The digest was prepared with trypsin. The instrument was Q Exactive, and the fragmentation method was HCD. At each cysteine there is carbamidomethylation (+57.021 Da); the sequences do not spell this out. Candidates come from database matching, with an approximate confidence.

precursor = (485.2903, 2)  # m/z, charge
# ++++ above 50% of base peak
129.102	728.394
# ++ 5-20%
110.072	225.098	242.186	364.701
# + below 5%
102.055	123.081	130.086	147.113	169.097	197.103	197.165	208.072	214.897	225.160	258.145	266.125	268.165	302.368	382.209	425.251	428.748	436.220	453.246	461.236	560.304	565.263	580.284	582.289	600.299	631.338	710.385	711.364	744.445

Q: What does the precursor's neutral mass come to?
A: 968.566 Da. Working: subtract the proton mass 1.00728 from the m/z, then multiply by 2.

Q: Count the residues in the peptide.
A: Residues: 9.

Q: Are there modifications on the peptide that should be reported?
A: Nope.

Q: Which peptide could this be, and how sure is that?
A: IKPAVNAEK - 99%

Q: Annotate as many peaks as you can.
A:
147.113 → y1
461.236 → y4
560.304 → y5
631.338 → y6
728.394 → y7
364.701 → y7++
428.748 → y8++
242.186 → b2
129.102 → y1-H2O
130.086 → y1-NH3
258.145 → y2-H2O
710.385 → y7-H2O
711.364 → y7-NH3
225.160 → b2-NH3
169.097 → int. PA
268.165 → int. PAV
382.209 → int. PAVN
453.246 → int. PAVNA
582.289 → int. PAVNAE
102.055 → E immonium

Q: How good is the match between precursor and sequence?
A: From the calculated m/z, 485.2900, an error of +0.6 ppm follows.

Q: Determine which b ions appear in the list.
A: b2.

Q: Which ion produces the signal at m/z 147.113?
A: What appears at m/z 147.113 is y1, namely the last residue (K), charge 1+.

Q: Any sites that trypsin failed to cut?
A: None were missed.